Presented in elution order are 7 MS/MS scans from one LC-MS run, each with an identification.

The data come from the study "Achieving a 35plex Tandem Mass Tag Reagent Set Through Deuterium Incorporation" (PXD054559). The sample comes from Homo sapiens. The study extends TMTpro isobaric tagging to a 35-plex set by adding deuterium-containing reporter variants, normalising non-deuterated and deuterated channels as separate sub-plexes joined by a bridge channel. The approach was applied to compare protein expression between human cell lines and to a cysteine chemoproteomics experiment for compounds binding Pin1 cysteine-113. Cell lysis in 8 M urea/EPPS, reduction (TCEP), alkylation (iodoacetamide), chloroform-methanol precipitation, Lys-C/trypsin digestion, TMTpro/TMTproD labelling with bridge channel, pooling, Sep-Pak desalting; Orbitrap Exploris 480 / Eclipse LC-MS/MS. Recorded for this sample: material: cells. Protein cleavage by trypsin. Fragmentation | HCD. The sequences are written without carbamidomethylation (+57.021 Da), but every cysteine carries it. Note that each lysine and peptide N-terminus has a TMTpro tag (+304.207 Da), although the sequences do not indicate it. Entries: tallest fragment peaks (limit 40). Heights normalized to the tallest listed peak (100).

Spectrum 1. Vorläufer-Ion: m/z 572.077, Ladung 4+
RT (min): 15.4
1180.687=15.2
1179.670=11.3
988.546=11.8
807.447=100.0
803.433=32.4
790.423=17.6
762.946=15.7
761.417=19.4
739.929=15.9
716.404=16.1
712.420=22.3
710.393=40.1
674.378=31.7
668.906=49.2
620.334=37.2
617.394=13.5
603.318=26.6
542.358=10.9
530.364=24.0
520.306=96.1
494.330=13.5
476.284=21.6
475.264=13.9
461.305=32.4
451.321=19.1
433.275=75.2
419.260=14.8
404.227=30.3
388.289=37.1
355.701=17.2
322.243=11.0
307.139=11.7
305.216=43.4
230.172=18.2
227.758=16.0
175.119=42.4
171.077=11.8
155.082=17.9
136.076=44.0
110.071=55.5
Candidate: QSPGSTSPKPPHTLSR (99%)
Calculated mass: 2284.2785 Da
Observed mass: 2284.279 Da
Stretches of unproven order: P3-G4, P8-K9, P11-H12, T13-S15
Peak identities: 807.45 y7; 520.31 b2; 433.28 b1; 110.07 imm. H; 668.91 y9^2; 305.22 cleaved tag; 175.12 y1; 710.39 y6; 674.38 b4; 404.23 y7^2; 530.36 int. PK; 712.42 y10^2; 476.28 y4; 761.42 b5; 155.08 int. PG; 790.42 y7-NH3; 355.70 y6^2; 739.93 b9^2; 762.95 y11^2; 617.39 int. SPK

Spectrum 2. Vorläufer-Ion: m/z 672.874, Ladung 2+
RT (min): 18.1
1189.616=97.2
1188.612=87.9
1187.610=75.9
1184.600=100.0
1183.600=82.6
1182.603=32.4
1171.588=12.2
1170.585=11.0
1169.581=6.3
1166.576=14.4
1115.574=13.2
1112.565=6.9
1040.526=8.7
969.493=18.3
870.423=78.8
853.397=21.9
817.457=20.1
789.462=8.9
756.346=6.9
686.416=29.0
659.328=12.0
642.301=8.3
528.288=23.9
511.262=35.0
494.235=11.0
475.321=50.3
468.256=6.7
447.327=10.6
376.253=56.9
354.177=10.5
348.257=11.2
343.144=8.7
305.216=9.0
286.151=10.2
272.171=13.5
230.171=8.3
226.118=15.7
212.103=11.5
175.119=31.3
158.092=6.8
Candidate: AVPNMPQQR (99%)
Calculated mass: 1343.7304 Da
Observed mass: 1343.733 Da
Stretches of unproven order: P3-N4, P6-Q8
Peak identities: 870.42 y7; 376.25 b1; 475.32 b2; 511.26 y4-NH3; 175.12 y1; 686.42 b4; 528.29 y4; 853.40 y7-NH3; 817.46 b5; 969.49 y8; 659.33 y5; 348.26 a1; 447.33 a2; 354.18 int. PQQ; 286.15 y2-NH3; 305.22 cleaved tag; 789.46 a5; 343.14 int. PNM; 642.30 y5-NH3; 756.35 y6-NH3; 158.09 y1-NH3

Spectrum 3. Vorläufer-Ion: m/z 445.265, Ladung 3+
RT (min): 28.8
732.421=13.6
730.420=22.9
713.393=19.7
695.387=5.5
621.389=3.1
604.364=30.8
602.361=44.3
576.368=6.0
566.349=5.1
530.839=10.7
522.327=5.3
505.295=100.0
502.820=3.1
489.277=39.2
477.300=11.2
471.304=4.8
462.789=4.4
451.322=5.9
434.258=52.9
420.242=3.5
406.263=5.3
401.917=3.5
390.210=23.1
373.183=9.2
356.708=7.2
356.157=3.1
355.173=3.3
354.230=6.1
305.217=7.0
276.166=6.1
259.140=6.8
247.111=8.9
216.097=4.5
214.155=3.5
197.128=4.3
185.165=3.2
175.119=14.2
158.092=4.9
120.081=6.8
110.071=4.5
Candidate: EAVQLVNTR (99%)
Calculated mass: 1332.7686 Da
Observed mass: 1332.773 Da
Stretches of unproven order: none
Peak identities: 505.30 b2; 434.26 b1; 602.36 y5; 489.28 y4; 604.36 b3; 390.21 y3; 730.42 y6; 713.39 y6-NH3; 175.12 y1; 732.42 b4; 477.30 a2; 373.18 y3-NH3; 356.71 y6-H2O^2; 305.22 cleaved tag; 259.14 y2-NH3; 276.17 y2; 576.37 a3; 406.26 a1; 158.09 y1-NH3; 216.10 int. NT

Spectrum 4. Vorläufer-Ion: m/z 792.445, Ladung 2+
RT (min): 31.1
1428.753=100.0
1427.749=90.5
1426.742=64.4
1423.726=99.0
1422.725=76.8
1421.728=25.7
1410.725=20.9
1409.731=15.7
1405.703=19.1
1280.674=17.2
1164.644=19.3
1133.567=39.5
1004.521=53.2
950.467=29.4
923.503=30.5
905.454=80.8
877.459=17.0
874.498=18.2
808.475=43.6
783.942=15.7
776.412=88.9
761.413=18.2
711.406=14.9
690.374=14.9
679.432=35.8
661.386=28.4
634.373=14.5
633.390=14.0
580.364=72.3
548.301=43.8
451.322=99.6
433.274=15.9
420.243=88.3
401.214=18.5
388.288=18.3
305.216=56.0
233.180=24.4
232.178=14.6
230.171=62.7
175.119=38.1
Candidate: DQLDEVEK (99%)
Calculated mass: 1582.8699 Da
Observed mass: 1582.875 Da
Stretches of unproven order: none
Peak identities: 451.32 y1; 776.41 b4; 420.24 b1; 905.45 b5; 580.36 y2; 305.22 cleaved tag; 1004.52 b6; 548.30 b2; 808.48 y4; 1133.57 b7; 679.43 y3; 923.50 y5; 661.39 b3; 1164.64 y7; 877.46 a5; 633.39 a3

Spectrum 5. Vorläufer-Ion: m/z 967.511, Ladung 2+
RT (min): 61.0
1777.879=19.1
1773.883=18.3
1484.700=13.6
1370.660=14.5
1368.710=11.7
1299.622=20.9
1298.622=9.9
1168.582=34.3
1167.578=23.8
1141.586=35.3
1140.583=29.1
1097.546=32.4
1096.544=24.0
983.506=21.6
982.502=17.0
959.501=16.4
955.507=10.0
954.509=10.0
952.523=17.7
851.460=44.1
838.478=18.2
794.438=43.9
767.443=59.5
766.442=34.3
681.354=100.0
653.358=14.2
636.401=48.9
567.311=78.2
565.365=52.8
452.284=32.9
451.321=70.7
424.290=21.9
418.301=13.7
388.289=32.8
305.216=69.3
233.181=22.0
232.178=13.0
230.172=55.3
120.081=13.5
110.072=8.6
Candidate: FDNIGMNAMANK (99%)
Calculated mass: 1933.0047 Da
Observed mass: 1933.007 Da
Stretches of unproven order: none
Peak identities: 681.35 b3; 567.31 b2; 451.32 y1; 305.22 cleaved tag; 767.44 y4; 565.37 y2; 636.40 y3; 851.46 b5; 794.44 b4; 1141.59 y8 M+1; 1168.58 b8 M+1; 766.44 a4; 452.28 b1; 1097.55 b7 M+1; 1140.58 y8; 1096.54 b7; 1167.58 b8; 424.29 a1; 838.48 y5; 952.52 y6; 982.50 b6; 653.36 a3; 120.08 imm. F; 955.51 a6 M+1; 954.51 a6; 1298.62 b9

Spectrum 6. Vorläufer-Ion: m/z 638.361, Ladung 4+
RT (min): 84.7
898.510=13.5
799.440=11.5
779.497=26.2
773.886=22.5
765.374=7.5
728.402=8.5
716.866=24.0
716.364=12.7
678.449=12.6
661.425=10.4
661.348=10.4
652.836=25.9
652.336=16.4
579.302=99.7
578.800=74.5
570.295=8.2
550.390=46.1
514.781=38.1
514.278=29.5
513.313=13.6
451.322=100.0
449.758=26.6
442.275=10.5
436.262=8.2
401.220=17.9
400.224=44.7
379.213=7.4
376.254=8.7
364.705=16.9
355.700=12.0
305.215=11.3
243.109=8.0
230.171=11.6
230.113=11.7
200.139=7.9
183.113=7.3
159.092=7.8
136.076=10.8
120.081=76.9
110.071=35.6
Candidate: AHSQAVEEFQNLLTQVK (99%)
Calculated mass: 2549.4099 Da
Observed mass: 2549.415 Da
Stretches of unproven order: S3-Q4, N11-L13
Peak identities: 451.32 y1; 579.30 b8^2 M+1; 120.08 imm. F; 578.80 b8^2; 550.39 y2; 400.22 b5^2; 514.78 b7^2 M+1; 110.07 imm. H; 514.28 b7^2; 449.76 b6^2; 779.50 y4; 652.84 b9^2 M+1; 364.71 b4^2; 652.34 b9^2; 513.31 b2; 898.51 b6; 716.36 b10^2; 678.45 y3; 355.70 b4-H2O^2; 230.11 int. TQ; 799.44 b5; 305.22 cleaved tag; 661.43 y3-NH3; 376.25 b1; 728.40 b4; 243.11 int. QN

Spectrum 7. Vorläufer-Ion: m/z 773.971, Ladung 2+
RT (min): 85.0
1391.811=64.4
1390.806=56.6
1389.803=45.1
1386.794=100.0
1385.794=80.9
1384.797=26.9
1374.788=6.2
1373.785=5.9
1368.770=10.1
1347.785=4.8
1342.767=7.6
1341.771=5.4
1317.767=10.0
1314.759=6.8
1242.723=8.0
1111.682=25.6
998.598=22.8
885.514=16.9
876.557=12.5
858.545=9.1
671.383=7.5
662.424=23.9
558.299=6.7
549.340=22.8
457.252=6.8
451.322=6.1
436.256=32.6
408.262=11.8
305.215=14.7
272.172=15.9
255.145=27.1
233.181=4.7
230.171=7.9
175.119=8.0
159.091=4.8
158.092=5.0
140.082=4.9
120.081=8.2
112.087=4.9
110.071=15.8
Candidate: MILLTLTGQPR (99%)
Calculated mass: 1545.9237 Da
Observed mass: 1545.927 Da
Stretches of unproven order: L4-T5, G8-Q9
Peak identities: 436.26 b1; 255.15 y2-NH3; 1111.68 y10; 662.42 b3; 998.60 y9; 549.34 b2; 885.51 y8; 272.17 y2; 305.22 cleaved tag; 876.56 b5; 408.26 a1; 858.55 b5-H2O; 175.12 y1; 671.38 y6; 457.25 y4; 558.30 y5; 158.09 y1-NH3; 112.09 imm. R-NH3